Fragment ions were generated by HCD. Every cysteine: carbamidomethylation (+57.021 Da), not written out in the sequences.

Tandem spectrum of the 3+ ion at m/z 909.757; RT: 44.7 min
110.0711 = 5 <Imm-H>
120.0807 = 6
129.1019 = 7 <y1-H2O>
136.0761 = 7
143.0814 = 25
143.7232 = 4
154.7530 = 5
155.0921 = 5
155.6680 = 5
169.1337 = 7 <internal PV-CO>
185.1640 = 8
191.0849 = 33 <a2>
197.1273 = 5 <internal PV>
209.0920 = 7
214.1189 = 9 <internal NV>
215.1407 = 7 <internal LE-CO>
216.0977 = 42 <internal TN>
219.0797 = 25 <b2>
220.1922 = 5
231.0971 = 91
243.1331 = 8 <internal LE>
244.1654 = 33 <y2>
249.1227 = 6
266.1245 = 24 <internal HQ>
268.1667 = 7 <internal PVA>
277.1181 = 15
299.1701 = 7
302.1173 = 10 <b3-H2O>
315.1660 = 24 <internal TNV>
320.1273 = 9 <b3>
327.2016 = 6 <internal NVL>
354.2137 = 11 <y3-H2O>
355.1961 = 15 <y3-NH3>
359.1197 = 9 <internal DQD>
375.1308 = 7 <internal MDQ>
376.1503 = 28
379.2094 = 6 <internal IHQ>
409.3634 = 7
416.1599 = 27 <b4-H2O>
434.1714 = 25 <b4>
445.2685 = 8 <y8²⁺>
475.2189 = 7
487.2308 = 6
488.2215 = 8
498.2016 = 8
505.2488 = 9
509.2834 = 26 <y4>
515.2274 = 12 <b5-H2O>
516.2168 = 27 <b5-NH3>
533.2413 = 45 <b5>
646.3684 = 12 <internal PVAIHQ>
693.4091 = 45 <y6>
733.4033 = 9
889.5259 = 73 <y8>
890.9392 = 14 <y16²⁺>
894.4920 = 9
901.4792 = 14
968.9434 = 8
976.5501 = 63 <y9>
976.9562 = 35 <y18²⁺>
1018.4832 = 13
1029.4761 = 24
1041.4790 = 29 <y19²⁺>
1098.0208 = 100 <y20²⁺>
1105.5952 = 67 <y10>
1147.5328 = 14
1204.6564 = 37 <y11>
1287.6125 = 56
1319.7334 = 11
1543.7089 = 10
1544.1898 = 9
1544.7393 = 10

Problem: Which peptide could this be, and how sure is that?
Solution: SMTNVLEGDSMDQDVESPVAIHQPK (99%)

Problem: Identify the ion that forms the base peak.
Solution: That peak, m/z 1098.0208, is y20²⁺: the last 20 residues (LEGDSMDQDVESPVAIHQPK), charge 2+.